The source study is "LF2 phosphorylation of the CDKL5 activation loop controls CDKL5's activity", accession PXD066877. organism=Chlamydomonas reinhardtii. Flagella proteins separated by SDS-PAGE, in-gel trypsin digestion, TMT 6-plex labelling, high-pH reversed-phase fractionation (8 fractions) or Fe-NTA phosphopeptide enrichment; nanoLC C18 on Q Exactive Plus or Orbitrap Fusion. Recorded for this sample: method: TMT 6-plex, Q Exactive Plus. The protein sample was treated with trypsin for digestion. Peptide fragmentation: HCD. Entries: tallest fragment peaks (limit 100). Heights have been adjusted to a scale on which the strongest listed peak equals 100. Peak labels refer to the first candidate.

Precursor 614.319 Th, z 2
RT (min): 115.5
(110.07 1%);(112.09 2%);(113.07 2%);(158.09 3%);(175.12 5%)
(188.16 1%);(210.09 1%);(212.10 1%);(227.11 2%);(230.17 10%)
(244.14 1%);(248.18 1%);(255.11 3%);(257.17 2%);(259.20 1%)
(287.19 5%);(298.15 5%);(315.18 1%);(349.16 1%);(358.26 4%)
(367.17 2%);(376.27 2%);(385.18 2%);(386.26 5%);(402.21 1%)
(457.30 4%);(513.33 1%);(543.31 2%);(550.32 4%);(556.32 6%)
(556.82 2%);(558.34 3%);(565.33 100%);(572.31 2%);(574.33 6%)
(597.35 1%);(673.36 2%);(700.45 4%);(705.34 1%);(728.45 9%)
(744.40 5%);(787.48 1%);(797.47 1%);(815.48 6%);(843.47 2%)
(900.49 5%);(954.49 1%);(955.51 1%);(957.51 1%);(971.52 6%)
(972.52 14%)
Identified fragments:
175.12,y1
287.19,b1
386.26,b2
457.30,b3
558.34,b4
728.45,b6
815.48,b7
158.09,y1-NH3
244.14,y2-H3PO4
315.18,y3-H3PO4
402.21,y4-H3PO4
572.31,y6-H3PO4
673.36,y7-H3PO4
744.40,y8-H3PO4
843.47,y9-H3PO4
597.35,b5-H2O
797.47,b7-H2O
259.20,a1
358.26,a2
700.45,a6
787.48,a7
565.33,precursor-H3PO4^2
112.09,Imm-R-NH3
230.17,whole tag
Assignment: [TMT6plex]-GVATGLSAS[Phospho]R 95%; else [TMT6plex]-GVATGLS[Phospho]ASR 5%
Modifications: a TMT 6/10/11-plex tag on the N-terminus and phosphorylation on S9
Intensity explained: 69%
Cleavages seen: 7 of 9
Protein match: PAS domain-containing protein (CHLRE_10g427850v5, A0A2K3D9L6)
Position in protein: 2107-2116
Taxon: Chlamydomonas reinhardtii
Precursor neutral mass: 1226.623 Da
Order not fixed by the main ion series: G5-L6, A8-S9